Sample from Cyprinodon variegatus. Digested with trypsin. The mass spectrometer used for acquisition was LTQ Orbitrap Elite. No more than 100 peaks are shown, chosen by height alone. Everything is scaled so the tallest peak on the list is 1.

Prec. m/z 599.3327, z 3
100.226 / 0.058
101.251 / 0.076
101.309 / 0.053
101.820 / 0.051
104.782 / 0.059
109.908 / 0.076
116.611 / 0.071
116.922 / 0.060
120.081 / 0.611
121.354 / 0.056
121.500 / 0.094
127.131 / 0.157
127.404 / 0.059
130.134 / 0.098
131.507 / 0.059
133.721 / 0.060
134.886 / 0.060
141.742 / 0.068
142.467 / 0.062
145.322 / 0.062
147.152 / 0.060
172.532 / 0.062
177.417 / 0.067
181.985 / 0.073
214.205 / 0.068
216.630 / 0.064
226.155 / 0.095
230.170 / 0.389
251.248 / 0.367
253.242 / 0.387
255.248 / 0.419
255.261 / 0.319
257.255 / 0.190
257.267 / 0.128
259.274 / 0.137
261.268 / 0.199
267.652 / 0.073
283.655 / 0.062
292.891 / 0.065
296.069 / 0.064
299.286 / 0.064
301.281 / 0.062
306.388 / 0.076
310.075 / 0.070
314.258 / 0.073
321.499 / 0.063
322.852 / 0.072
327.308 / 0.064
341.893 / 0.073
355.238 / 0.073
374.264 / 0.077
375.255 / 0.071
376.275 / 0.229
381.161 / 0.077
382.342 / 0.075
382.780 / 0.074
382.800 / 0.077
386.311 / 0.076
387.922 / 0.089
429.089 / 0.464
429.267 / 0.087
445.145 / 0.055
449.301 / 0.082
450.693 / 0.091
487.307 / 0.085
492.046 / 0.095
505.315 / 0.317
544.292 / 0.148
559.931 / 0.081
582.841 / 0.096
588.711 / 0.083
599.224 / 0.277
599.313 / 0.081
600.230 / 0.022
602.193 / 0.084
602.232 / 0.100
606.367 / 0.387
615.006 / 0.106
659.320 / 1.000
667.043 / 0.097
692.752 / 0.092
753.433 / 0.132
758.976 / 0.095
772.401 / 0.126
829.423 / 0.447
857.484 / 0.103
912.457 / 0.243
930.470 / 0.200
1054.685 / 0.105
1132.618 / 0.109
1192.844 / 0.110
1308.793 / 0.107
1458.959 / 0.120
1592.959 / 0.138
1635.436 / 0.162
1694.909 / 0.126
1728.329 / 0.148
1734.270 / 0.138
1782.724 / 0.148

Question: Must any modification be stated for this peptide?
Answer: Yes. What should be reported: a TMT 6/10/11-plex tag on the N-terminus and a TMT 6/10/11-plex tag on K12.

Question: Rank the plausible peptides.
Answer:
  [+229.1629]-QADDLGTLFTEK[+229.1629], 99%

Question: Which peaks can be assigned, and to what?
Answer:
* 376.275 = y1
* 505.315 = y2
* 606.367 = y3
* 753.433 = y4
* 429.267 = b2
* 544.292 = b3
* 659.320 = b4
* 772.401 = b5
* 829.423 = b6
* 930.470 = b7
* 487.307 = y2-H2O
* 912.457 = b7-H2O
* 120.081 = F immonium
* 230.170 = cleaved tag
* 127.131 = tag reporter
* 130.134 = tag reporter

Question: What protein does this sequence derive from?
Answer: General vesicular transport factor p115 (A0A3Q2CT74), residues 109 to 120 (shared; other genes: 2).

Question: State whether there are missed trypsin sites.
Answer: No, none.

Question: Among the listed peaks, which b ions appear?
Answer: b2, b3, b4, b5, b6 and b7.